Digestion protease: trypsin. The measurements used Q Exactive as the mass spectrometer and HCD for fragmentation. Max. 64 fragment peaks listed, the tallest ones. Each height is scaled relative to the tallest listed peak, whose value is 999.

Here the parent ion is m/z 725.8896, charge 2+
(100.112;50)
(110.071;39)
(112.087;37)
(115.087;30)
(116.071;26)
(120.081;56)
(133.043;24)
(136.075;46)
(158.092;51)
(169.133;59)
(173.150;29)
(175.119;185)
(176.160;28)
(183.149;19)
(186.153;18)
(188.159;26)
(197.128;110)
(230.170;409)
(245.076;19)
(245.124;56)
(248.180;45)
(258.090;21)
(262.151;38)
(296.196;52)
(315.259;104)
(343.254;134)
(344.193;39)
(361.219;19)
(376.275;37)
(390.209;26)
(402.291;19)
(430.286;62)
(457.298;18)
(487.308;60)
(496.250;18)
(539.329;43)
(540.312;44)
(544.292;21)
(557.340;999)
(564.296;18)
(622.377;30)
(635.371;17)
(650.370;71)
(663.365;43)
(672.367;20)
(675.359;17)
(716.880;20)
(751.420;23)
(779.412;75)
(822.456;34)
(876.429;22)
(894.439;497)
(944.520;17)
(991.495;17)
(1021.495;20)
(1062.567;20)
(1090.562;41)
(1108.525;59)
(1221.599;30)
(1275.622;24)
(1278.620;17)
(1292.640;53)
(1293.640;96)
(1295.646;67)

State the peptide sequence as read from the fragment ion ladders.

With m/z 725.8896 and charge 2+, the precursor has a neutral mass of 1449.765 Da.

Start at 19.018 (water plus a proton) and follow the y series from the C-terminus:
y1 175.119: +156.101 = R
y2 262.151: +87.032 = S
y3 361.219: +99.068 = V
y5 557.340: +196.121 = perhaps P + V (order unknown)
y6 672.367: +115.027 = D
y ion 1021.495: +349.128 = perhaps W + Y (order unknown)
y ion 1108.525: +87.030 = S
From the last y ion to the whole peptide (MH+): 342.25 = L/I with the terminal +229.16

Start at 1.007 (a proton) and follow the b series from the N-terminus:
b1 343.254: +342.247 = L/I with the terminal +229.16
b2 430.286: +87.032 = S
b3 487.308: +57.022 = G
b4 650.370: +163.062 = Y
b5 779.412: +129.042 = E
b6 894.439: +115.027 = D
b7 991.495: +97.056 = P
b8 1090.562: +99.067 = V
Remainder from the last b ion to MH+ minus water: 342.20 = perhaps R + W (order unknown)

The matched sequence, (+229.16)-LSGYEDPVVSR, has a theoretical mass of 1449.767 Da. Telling L from I takes more than these masses.

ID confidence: almost certain, 99%
Ion assignments:
  112.087 R-NH3 immonium
  136.075 Y immonium
  158.092 y1-NH3
  169.133 internal PV-CO
  175.119 y1
  197.128 internal PV
  230.170 cleaved tag
  245.076 internal ED
  245.124 y2-NH3
  262.151 y2
  296.196 internal PVV
  315.259 a1
  343.254 b1
  344.193 y3-NH3
  361.219 y3
  402.291 a2
  430.286 b2
  487.308 b3
  539.329 y5-H2O
  540.312 y5-NH3
  557.340 y5
  622.377 a4
  650.370 b4
  672.367 y6
  716.880 precursor-H2O 2+
  751.420 a5
  779.412 b5
  876.429 b6-H2O
  894.439 b6
  991.495 b7
  1021.495 y9
  1062.567 a8
  1090.562 b8
  1108.525 y10